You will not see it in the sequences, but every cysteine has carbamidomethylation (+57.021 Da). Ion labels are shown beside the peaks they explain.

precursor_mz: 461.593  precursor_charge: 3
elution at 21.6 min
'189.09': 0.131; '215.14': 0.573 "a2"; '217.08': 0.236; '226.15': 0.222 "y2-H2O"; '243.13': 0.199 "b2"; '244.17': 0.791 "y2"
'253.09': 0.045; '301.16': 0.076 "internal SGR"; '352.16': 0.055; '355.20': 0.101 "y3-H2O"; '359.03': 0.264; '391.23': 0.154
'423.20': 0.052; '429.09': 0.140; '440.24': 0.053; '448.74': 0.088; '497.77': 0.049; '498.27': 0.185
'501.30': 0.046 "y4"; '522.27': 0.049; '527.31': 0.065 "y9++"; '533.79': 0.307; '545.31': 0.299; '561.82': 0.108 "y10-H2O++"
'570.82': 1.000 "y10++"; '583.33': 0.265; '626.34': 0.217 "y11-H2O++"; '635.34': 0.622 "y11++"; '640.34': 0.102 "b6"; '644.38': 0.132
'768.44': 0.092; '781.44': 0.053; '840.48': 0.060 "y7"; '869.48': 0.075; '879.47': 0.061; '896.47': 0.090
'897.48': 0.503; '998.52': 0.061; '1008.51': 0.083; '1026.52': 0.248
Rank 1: LESGRPLEKEPK (0.99)
Share of listed intensity explained: 53% | Cleavages seen: 7 of 11 | Protein's organism: Chaetomium thermophilum | Neutral mass: 1381.757 Da | Order taken from the database: G4-R5, L7-E8, K9-E10, P11-K12
Looks chimeric with: TDVAVDHVGKGQR (3+), giving b2 217.08, y5 545.31, y6 644.38, y7 781.44, y8 896.47

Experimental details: The sample was taken from Thermochaetoides thermophila. Proteins were digested with trypsin. Acquisition: HCD on Orbitrap Fusion Lumos.